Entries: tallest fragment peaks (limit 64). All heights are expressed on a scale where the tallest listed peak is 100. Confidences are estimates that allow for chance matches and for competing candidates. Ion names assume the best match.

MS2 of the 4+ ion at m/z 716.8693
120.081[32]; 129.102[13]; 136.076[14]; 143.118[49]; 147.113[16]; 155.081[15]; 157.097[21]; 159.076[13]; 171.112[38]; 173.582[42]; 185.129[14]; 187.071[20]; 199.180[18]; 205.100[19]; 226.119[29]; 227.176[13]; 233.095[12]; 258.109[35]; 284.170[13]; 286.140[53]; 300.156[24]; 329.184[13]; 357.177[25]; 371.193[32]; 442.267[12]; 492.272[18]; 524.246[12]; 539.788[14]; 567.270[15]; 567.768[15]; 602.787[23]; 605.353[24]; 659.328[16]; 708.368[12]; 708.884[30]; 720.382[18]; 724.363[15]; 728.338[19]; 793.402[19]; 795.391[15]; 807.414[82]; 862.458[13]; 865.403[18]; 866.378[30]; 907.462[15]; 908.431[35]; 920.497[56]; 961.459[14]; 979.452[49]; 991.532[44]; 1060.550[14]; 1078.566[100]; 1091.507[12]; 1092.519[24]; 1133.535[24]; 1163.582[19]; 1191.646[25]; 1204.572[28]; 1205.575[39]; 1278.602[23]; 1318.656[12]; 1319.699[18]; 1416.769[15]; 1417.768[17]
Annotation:
| m/z | ion |
|---|---|
| 129.102 | y1-H2O |
| 143.118 | a2 |
| 147.113 | y1 |
| 155.081 | internal PG |
| 159.076 | internal SA |
| 171.112 | b2 |
| 185.129 | internal AL |
| 187.071 | internal AD |
| 226.119 | internal PGA |
| 258.109 | internal ADA |
| 284.170 | y2 |
| 286.140 | b3 |
| 300.156 | internal DAL |
| 329.184 | a4 |
| 357.177 | b4 |
| 371.193 | internal ADAL |
| 492.272 | y4 |
| 539.788 | y10²⁺ |
| 605.353 | y5 |
| 708.368 | b8-H2O |
| 708.884 | y14²⁺ |
| 720.382 | y6 |
| 724.363 | b15²⁺ |
| 807.414 | y7 |
| 920.497 | y8 |
| 991.532 | y9 |
| 1060.550 | y10-H2O |
| 1078.566 | y10 |
| 1191.646 | y11 |
| 1319.699 | y13 |
| 1416.769 | y14 |
| 1417.768 | y14 iso1 |
Peptide call: VADALANAAGHLDDLPGALSALSDLHAHK at M+1
Estimated confidence: 40%
Lower-ranked matches: VADALAN[+0.9840]AAGHLDDLPGALSALSDLHAHK [35%]
Precursor neutral mass: 2863.448 Da (M+1 peak)

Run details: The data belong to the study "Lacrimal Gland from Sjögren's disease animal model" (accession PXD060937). Origin (species): Mus musculus. Sample details: material: lacrimal gland; strain: NOR/LtJ (NOD-derived); health: Sjögren's disease model (dry eye); time: 38 weeks of age; extract: urea lysate, S-Trap tryptic digest. Proteolysis was carried out with trypsin. Instrument: Orbitrap Fusion ETD; fragmentation: HCD.